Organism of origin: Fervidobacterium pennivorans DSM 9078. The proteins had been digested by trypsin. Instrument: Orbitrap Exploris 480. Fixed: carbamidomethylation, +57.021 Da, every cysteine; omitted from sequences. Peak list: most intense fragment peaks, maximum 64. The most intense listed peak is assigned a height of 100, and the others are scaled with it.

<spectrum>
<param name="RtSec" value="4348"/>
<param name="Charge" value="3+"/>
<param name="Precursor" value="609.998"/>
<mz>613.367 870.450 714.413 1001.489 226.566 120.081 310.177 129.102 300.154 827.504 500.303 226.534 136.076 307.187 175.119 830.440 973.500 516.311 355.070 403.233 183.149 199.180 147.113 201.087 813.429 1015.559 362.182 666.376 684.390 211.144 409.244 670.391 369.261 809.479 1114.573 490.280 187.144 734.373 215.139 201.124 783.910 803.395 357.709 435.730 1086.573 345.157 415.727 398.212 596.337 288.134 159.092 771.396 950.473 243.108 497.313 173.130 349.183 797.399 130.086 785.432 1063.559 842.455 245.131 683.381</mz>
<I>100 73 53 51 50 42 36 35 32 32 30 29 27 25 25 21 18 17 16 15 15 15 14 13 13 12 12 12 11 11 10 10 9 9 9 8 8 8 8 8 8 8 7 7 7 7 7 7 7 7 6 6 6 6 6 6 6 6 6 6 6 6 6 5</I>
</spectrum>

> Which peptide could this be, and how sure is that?
  RIVMPSEGMLTPIVER (confident)

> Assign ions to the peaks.
175.119 → y1
183.149 → int. PI-CO
187.144 → int. LT-CO
211.144 → int. PI
215.139 → int. LT
245.131 → int. ML
307.187 → y5 2+
357.709 → y6 2+
369.261 → b3
398.212 → b7-H2O 2+
403.233 → y3
435.730 → b8 2+
500.303 → b4
516.311 → y4
596.337 → y5-NH3
613.367 → y5
666.376 → b6-H2O
684.390 → b6
714.413 → y6
771.396 → y14-NH3 2+
785.432 → a7
813.429 → b7
827.504 → y7
842.455 → a8
870.450 → b8
973.500 → a9
1001.489 → b9
1015.559 → y9
1086.573 → a10
1114.573 → b10

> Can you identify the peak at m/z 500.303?
That peak, m/z 500.303, is b4: the first 4 residues (RIVM), charge 1+.

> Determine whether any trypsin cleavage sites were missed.
1: after R1.

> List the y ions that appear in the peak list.
y1, y3, y4, y5, y6, y7 and y9.